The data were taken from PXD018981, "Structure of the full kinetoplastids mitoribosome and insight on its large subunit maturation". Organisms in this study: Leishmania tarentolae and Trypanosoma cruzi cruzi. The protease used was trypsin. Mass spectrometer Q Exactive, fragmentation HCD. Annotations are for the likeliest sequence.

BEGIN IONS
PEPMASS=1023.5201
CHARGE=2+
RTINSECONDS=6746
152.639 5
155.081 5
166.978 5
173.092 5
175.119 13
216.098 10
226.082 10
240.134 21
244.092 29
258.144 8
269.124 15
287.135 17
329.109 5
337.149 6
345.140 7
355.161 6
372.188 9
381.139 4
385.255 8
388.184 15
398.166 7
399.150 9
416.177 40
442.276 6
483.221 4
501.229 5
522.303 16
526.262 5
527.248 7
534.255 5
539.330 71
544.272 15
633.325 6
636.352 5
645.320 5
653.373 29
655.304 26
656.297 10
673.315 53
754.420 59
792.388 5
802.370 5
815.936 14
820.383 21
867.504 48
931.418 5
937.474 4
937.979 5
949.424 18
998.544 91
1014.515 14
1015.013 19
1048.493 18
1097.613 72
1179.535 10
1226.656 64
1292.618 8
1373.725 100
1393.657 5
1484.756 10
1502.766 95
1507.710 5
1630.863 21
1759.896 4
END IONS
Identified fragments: 175.119 [y(1) +R]; 385.255 [y(3) +PL]; 442.276 [y(4) +G]; 539.330 [y(5) +P]; 653.373 [y(6) +N]; 754.420 [y(7) +T]; 867.504 [y(8) +I]; 998.544 [y(9) +M]; 1097.613 [y(10) +V]; 1226.656 [y(11) +E]; 1373.725 [y(12) +F]; 1502.766 [y(13) +E]; 1630.863 [y(14) +K]; 815.936 [y(14)^2+]; 1759.896 [y(15) +E]; 937.474 [y(16)^2+ +N]; 173.092 [b(2) +AT]; 287.135 [b(3) +N]; 416.177 [b(4) +E]; 544.272 [b(5) +K]; 673.315 [b(6) +E]; 820.383 [b(7) +F]; 949.424 [b(8) +E]; 1048.493 [b(9) +V]; 1179.535 [b(10) +M]; 1292.618 [b(11) +I]; 1393.657 [b(12) +T]; 1507.710 [b(13) +N]; 522.303 [y(5)-17]; 636.352 [y(6)-17]; 1484.756 [y(13)-18]; 155.081 [b(2)-18]; 269.124 [b(3)-18]; 398.166 [b(4)-18]; 399.150 [b(4)-17]; 526.262 [b(5)-18]; 527.248 [b(5)-17]; 655.304 [b(6)-18]; 802.370 [b(7)-18]; 931.418 [b(8)-18]; 388.184 [a(4)]; 645.320 [a(6)]; 792.388 [a(7)]; 1014.515 [prec-18^2+]; 1015.013 [prec-17^2+]; 216.098 [TN internal]; 226.082 [NE-18 internal]; 240.134 [EK-18 internal]; 244.092 [NE internal]; 258.144 [EK internal]; 345.140 [TNE internal]; 372.188 [NEK internal]; 501.229 [NEKE internal]; 534.255 [EKEF internal]; 937.979 [y(16)^2+ 13C]
Possible sequences:
1. ATNEKEFEVMITNPGPLR - near certain, 99%
Modified residues: none; Molecular formula: C89H144N24O29S; Precursor mass error: +0.2 ppm; Explained intensity: 96%; Bonds covered: 15 of 17; Protein match: Mitochondrial RNA binding complex 1 subunit (LtaPh_3327400, A0A640KWS6); Species: Leishmania tarentolae; Observed mass: 2045.026 Da